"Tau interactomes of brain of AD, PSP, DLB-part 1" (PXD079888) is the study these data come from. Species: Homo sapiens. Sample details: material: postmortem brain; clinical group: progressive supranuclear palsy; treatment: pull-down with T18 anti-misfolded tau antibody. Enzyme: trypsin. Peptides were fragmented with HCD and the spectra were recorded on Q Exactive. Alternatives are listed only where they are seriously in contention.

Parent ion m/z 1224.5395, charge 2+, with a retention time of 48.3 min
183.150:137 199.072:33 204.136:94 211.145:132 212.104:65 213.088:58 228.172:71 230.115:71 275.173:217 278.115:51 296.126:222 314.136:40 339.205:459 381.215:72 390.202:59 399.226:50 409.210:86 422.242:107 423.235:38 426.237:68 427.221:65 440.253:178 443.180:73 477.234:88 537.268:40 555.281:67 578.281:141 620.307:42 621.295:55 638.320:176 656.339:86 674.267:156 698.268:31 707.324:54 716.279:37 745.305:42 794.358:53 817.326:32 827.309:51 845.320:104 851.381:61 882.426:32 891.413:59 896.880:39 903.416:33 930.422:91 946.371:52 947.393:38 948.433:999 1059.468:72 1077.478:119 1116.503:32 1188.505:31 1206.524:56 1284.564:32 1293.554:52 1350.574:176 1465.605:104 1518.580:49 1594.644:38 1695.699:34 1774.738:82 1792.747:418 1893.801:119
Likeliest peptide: unknown
Neutral mass: 2447.064 Da